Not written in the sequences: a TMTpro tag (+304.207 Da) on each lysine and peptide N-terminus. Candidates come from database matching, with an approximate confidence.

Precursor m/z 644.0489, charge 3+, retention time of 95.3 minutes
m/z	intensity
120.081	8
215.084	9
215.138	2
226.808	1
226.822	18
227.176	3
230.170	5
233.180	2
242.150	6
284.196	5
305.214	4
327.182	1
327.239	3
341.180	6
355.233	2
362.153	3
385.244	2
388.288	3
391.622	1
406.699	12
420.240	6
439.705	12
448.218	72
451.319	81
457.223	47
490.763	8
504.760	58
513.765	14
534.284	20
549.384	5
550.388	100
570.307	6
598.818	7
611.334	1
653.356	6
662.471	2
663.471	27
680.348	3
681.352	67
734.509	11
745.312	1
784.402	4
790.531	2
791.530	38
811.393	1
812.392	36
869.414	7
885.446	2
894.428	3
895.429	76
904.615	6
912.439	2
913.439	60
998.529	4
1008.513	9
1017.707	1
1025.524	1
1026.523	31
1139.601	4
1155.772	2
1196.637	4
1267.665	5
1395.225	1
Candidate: DNFMTLLGAIVK
Conf.: very strong
Elemental formula: C76[13C]14H150N16[15N]4O23S
Theoretical neutral mass: 1929.1255 Da
Bond coverage: 11 of 11
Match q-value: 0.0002
Species: Bdellovibrio bacteriovorus
Order taken from the database: none
Assignments:
- y2, 550.388
- y1, 451.319
- b5-18, 895.429
- b3, 681.352
- b5, 913.439
- y5, 791.530
- b4, 812.392
- b6, 1026.523
- y3, 663.471
- b2, 534.284
- y4, 734.509
- b6-18, 1008.513
- Imm-F, 120.081
- int LGA, 242.150
- y6, 904.615
- b1, 420.240
- a3, 653.356
- b9, 1267.665
- int LLG, 284.196
- a6, 998.529
- whole tag, 305.214
- b8, 1196.637
- b7, 1139.601
- a4, 784.402
- int LL, 227.176
- int TL, 215.138
- a5, 885.446
- int TLLG, 385.244
- int LLGA, 355.233
- y7, 1017.707

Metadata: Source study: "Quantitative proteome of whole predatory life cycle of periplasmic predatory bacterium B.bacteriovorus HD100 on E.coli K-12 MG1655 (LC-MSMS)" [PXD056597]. The sample is from Bdellovibrio bacteriovorus HD100. enzyme=trypsin. These spectra were measured on Orbitrap Fusion Lumos.